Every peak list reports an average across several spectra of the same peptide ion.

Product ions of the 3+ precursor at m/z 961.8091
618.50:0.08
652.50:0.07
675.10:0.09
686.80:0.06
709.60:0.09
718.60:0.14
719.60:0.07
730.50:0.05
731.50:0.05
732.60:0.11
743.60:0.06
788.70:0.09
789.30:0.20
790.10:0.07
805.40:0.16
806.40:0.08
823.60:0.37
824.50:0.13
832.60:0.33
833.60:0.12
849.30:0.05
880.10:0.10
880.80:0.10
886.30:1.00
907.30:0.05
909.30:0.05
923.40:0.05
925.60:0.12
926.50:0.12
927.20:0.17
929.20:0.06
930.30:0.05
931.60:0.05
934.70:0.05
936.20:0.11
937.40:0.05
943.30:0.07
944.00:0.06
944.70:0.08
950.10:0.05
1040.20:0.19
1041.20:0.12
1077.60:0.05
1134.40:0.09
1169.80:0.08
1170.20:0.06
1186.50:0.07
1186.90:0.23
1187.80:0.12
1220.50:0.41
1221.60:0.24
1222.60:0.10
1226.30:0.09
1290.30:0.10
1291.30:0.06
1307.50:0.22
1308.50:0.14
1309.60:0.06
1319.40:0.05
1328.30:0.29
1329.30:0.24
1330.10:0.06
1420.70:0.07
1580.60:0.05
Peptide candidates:
- VEPADRHPQC(cam)LC(cam)LSPTYELALQTGK [99%]
Modified residues: carbamidomethylation on C10 and carbamidomethylation on C12 | Molecular formula: C124H199N35O40S2 | Matched intensity: 45%
Interpreted peaks: y7 730.50, y11 1220.50, y12 +S 1307.50, y13 +L 1420.70, y14 +C(cam) 1580.60, y16(2+) +C(cam)L 927.20, y18(2+) +PQ 1040.20, y20(2+) +RH 1186.90, y23(2+) +PAD 1328.30, b7 805.40, b12(2+) 732.60, b13(2+) +L 789.30, b14(2+) +S 832.60, b15(2+) +P 880.80, b16(2+) +T 931.60, b18(2+) +YE 1077.60, b18(3+) 718.60, b19(2+) +L 1134.40, b20(2+) +A 1169.80, b21(2+) +L 1226.30, b22(2+) +Q 1290.30, b7 isotope 806.40, y11 isotope 1221.60, y12 isotope 1308.50

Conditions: The sample was taken from Rattus norvegicus. Dissociation method: CID. Fragments were measured at unit resolution, so match them within 0.5 m/z.